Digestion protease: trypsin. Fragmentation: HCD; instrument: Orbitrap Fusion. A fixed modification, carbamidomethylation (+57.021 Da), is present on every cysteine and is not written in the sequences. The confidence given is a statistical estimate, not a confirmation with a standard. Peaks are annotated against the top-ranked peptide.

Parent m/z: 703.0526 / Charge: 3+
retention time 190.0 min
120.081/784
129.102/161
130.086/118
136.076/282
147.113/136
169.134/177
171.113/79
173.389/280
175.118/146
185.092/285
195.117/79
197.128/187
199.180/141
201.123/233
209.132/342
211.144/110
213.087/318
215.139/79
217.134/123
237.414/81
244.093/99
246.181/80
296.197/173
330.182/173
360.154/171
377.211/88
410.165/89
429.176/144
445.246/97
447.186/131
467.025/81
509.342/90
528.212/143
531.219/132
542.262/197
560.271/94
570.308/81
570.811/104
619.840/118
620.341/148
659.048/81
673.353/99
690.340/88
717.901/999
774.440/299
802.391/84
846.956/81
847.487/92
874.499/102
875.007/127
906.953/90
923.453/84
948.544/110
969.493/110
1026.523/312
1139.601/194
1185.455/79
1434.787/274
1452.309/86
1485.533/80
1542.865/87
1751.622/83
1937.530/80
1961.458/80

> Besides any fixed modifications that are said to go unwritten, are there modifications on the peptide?
Negative.

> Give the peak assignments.
y1 at 147.113; y2 at 246.181; y9 at 969.493; y10 at 1026.523; y11 at 1139.601; y11 2+ at 570.308; y12 2+ at 619.840; y14 at 1434.787; y14 2+ at 717.901; y15 2+ at 774.440; y17 2+ at 874.499; b2 at 213.087; b3 at 360.154; b4 at 447.186; b5 at 560.271; b6 at 673.353; y1-H2O at 129.102; y1-NH3 at 130.086; b4-H2O at 429.176; b5-H2O at 542.262; a2 at 185.092; int(PV-CO) at 169.134; int(LG) at 171.113; int(PV) at 197.128; int(SL) at 201.123; int(IP) at 211.144; int(PVV) at 296.197; int(PFSL) at 445.246; imm F at 120.081; y11 2+ isotope at 570.811; y12 2+ isotope at 620.341; y17 2+ isotope at 875.007

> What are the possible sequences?
DPFSLIPVVLGHEGTGEIVK
Posterior probability: 99%

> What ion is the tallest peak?
m/z 717.901 represents y14 2+, namely the last 14 residues (PVVLGHEGTGEIVK), charge 2+.

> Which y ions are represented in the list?
y1, y2, y9, y10, y11, y12, y14, y15 and y17.

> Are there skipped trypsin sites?
No.

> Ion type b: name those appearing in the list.
b2, b3, b4, b5 and b6.